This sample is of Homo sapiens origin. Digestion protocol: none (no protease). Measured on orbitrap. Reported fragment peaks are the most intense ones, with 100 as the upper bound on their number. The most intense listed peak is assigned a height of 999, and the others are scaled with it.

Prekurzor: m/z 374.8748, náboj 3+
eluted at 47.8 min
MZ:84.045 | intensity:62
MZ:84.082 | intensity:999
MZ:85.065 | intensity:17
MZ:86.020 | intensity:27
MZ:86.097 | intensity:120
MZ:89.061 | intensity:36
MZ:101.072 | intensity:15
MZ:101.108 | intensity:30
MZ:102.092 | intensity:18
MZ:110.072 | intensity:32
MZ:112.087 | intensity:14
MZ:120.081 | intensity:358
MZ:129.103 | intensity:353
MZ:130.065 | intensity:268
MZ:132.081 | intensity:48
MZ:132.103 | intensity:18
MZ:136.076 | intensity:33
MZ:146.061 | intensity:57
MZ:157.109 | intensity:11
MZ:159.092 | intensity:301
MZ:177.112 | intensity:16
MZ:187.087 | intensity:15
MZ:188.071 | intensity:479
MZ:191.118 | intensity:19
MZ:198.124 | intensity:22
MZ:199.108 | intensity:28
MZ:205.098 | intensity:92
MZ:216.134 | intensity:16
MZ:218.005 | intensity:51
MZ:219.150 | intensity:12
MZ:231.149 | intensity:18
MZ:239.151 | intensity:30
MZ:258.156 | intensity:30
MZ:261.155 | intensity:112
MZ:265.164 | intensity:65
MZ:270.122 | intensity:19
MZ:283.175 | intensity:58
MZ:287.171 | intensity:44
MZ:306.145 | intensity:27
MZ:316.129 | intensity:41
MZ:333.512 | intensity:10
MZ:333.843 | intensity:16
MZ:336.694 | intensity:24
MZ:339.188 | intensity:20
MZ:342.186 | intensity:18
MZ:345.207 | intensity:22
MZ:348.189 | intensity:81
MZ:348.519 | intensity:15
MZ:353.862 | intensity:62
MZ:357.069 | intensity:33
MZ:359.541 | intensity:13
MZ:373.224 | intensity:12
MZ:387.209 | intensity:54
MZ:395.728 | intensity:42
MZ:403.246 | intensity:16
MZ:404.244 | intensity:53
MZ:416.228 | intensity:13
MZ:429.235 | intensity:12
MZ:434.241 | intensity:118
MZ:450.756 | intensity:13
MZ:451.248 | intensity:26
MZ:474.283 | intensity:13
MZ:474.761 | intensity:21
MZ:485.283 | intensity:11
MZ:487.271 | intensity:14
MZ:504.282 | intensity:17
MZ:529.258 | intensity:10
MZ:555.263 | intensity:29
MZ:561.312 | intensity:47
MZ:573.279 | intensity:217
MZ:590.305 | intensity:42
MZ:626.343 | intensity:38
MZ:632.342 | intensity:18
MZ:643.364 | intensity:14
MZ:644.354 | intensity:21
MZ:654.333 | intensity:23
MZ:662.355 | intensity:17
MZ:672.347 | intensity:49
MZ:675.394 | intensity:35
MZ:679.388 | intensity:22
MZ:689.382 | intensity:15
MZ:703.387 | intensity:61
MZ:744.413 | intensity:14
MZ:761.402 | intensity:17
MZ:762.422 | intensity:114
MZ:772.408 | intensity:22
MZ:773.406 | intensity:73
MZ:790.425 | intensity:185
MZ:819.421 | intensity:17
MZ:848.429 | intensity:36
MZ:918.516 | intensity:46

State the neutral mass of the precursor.
Taking the proton mass 1.00728 off the m/z and then multiplying by 3 gives 1121.603 Da.

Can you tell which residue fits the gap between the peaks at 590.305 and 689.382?
The gap is 99.077, which matches valine (V), residue mass 99.068.

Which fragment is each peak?
ion	m/z
y1	205.098
y4	590.305
y5	689.382
b2	216.134
b3	287.171
b4	434.241
b6 2+	345.207
b7 2+	395.728
b8	918.516
y1-H2O	187.087
y2-NH3	316.129
y4-NH3	573.279
y5-NH3	672.347
y6-NH3	819.421
b2-H2O	198.124
b2-NH3	199.108
b4-H2O	416.228
b5-H2O 2+	258.156
b6-NH3 2+	336.694
b8-H2O 2+	450.756
b8-NH3 2+	451.248
a1	101.108
internal SAF	306.145
internal FVR	403.246
internal AFVR	474.283
internal VRTQ	485.283
immonium Q-NH3	84.045
immonium K-NH3	84.082
immonium Q	101.072
immonium R-NH3	112.087
immonium F	120.081
immonium W	159.092

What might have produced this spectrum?
* KSAFVRTQW | 99%

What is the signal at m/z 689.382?
m/z 689.382 is labelled y5, which refers to the last 5 residues (VRTQW), charge 1+.